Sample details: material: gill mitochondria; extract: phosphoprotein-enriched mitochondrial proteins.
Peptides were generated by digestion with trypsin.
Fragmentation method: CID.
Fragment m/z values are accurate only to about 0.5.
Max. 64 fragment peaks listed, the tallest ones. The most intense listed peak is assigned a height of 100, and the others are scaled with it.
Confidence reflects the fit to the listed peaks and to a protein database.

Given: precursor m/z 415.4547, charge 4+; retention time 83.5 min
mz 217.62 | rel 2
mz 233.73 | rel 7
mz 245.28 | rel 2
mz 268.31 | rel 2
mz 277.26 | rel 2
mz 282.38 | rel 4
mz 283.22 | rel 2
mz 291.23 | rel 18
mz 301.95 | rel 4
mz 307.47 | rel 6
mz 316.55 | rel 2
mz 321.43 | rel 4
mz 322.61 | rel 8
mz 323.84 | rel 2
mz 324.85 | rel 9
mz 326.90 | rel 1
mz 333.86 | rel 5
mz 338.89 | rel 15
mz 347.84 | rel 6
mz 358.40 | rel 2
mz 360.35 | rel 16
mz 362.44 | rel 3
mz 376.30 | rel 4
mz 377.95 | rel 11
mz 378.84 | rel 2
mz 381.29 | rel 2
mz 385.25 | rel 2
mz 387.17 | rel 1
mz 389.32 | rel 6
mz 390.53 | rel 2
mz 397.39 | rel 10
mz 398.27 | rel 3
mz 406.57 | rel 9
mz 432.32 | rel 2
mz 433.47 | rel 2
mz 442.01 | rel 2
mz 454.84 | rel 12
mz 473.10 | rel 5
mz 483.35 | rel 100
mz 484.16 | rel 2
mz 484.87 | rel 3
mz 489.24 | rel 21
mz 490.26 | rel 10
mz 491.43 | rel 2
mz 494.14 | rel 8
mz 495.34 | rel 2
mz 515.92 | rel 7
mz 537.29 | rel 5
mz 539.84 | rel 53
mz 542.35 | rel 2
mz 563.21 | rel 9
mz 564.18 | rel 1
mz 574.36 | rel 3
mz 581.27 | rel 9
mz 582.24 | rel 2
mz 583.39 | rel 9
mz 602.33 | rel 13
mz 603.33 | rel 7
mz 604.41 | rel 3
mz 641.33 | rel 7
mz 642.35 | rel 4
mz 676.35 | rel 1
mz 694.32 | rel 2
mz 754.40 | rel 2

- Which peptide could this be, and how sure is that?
  1) DHQISLGDFPDMKR [99%]

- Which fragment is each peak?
  291.23: b5++, 322.61: y8+++, 360.35: y9+++, 376.30: b7++, 397.39: y6++, 454.84: y7++, 483.35: y8++, 494.14: b4, 495.34: b4 iso1, 539.84: y9++, 563.21: b5-H2O, 564.18: b5-H2O iso1, 581.27: b5, 582.24: b5 iso1, 583.39: y10++